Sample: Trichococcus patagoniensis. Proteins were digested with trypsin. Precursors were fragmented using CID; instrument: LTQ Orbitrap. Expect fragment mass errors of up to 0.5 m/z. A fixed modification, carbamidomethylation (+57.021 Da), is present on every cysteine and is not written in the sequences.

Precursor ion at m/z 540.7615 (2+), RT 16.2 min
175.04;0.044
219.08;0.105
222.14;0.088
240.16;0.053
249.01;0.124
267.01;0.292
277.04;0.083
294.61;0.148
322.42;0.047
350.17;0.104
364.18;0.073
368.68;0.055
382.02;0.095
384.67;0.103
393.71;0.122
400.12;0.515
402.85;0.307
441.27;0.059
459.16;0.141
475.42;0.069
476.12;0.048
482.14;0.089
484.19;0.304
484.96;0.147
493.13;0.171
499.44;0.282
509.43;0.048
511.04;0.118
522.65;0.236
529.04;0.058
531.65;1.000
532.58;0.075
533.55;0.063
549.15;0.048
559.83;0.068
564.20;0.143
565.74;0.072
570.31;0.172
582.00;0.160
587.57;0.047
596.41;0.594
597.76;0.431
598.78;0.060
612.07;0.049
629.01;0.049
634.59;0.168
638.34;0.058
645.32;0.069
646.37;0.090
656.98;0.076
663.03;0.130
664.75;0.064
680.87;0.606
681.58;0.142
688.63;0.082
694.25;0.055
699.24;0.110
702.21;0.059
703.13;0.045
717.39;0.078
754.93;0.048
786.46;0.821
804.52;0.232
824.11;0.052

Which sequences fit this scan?
#1 YMSEAVPAGR - 99%

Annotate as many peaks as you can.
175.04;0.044 y1
219.08;0.105 ?
222.14;0.088 ?
240.16;0.053 ?
249.01;0.124 ?
267.01;0.292 a2
277.04;0.083 b2-18
294.61;0.148 ?
322.42;0.047 ?
350.17;0.104 y7^2+
364.18;0.073 b3-18
368.68;0.055 ?
382.02;0.095 b3
384.67;0.103 ?
393.71;0.122 y8^2+
400.12;0.515 y4
402.85;0.307 ?
441.27;0.059 ?
459.16;0.141 y9^2+
475.42;0.069 ?
476.12;0.048 ?
482.14;0.089 y5-17
484.19;0.304 ?
484.96;0.147 ?
493.13;0.171 b4-18
499.44;0.282 y5
509.43;0.048 ?
511.04;0.118 b4
522.65;0.236 ?
529.04;0.058 ?
531.65;1.000 p-18^2+
532.58;0.075 ?
533.55;0.063 ?
549.15;0.048 ?
559.83;0.068 ?
564.20;0.143 b5-18
565.74;0.072 ?
570.31;0.172 y6
582.00;0.160 b5
587.57;0.047 ?
596.41;0.594 ?
597.76;0.431 ?
598.78;0.060 ?
612.07;0.049 ?
629.01;0.049 ?
634.59;0.168 ?
638.34;0.058 ?
645.32;0.069 ?
646.37;0.090 ?
656.98;0.076 ?
663.03;0.130 ?
664.75;0.064 ?
680.87;0.606 ?
681.58;0.142 ?
688.63;0.082 ?
694.25;0.055 ?
699.24;0.110 y7
702.21;0.059 ?
703.13;0.045 ?
717.39;0.078 ?
754.93;0.048 ?
786.46;0.821 y8
804.52;0.232 ?
824.11;0.052 ?

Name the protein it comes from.
Malonyl CoA-acyl carrier protein transacylase (C8U37_10976, A0A2T5IKG3), residues 117 to 126.

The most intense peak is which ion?
m/z: 531.65 | Ion: p-18^2+ | Description: the whole peptide after loss of water

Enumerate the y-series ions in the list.
y1, y4, y5, y6, y7, y8 and y9.